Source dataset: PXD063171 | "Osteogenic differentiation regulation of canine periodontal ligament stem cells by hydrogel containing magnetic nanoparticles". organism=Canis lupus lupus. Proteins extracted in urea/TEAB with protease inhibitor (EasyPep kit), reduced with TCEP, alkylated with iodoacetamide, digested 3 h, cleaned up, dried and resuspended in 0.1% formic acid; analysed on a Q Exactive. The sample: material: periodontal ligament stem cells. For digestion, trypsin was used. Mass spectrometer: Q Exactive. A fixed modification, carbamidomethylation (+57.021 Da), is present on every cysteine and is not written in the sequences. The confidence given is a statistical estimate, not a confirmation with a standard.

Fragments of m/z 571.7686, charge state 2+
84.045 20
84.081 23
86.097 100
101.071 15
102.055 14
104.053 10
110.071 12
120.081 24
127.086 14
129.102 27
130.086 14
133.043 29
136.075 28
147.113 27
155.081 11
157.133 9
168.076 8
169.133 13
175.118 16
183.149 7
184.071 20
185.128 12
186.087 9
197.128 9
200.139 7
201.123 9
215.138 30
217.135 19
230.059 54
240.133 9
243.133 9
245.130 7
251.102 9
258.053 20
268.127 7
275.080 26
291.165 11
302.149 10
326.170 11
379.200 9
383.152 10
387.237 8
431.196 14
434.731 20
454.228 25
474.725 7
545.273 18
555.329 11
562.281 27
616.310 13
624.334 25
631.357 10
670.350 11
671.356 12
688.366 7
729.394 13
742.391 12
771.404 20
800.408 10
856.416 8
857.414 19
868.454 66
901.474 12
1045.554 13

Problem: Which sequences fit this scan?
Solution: CNPFGIYGSK
ID confidence: firm
Other possibilities: none

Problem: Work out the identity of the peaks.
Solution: 147.113 is y1; 291.165 is y3; 454.228 is y4; 624.334 is y6; 771.404 is y7; 868.454 is y8; 434.731 is y8++; 275.080 is b2; 129.102 is y1-H2O; 130.086 is y1-NH3; 258.053 is b2-NH3; 133.043 is a1; 302.149 is int. PFG; 84.081 is imm. K-NH3; 86.097 is imm. L/I; 120.081 is imm. F; 136.075 is imm. Y

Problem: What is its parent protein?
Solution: Cytokine receptor-like factor 1 (CRLF1, A0A8C0TL43), residues 312 to 321.